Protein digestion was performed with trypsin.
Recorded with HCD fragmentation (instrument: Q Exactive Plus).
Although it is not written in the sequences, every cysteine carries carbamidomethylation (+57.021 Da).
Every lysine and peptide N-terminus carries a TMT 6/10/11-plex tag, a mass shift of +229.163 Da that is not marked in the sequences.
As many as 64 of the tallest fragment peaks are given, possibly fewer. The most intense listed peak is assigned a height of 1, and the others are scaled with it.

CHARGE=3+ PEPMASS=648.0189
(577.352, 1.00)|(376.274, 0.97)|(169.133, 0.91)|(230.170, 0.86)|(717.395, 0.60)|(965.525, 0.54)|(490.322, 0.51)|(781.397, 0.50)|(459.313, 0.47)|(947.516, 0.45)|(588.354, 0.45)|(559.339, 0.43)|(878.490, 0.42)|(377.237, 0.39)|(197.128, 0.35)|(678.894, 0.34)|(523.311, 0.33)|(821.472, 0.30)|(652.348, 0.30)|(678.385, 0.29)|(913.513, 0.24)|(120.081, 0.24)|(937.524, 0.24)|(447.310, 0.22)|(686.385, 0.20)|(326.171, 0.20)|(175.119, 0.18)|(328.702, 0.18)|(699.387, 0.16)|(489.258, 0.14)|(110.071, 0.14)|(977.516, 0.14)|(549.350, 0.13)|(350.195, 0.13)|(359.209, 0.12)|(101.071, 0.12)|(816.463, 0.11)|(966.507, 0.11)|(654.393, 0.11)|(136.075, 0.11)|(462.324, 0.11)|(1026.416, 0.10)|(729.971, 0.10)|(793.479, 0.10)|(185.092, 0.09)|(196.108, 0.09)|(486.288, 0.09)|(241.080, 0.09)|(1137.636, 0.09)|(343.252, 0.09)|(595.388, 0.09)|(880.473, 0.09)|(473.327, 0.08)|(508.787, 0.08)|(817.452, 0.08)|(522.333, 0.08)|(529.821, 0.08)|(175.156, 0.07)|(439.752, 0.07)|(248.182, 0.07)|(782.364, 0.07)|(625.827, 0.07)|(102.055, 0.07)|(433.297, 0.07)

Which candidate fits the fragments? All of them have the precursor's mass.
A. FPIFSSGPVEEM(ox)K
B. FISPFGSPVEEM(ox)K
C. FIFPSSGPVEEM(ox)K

B, i.e. FISPFGSPVEEM(ox)K.

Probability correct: 0.99
Marked peaks:
376.274  y_1
523.311  y_2
652.348  y_3
781.397  y_4
880.473  y_5
977.516  y_6
489.258  y_6²⁺
377.237  b_1
490.322  b_2
577.352  b_3
821.472  b_5
878.490  b_6
965.525  b_7
459.313  y_2-CH4SO
588.354  y_3-CH4SO
717.395  y_4-CH4SO
816.463  y_5-CH4SO
913.513  y_6-CH4SO
559.339  b_3-H2O
947.516  b_7-H2O
462.324  a_2
549.350  a_3
793.479  a_5
937.524  a_7
169.133  PV-CO internal
185.092  SP internal
197.128  PV internal
326.171  PVE internal
102.055  immonium E
120.081  immonium F
230.170  intact tag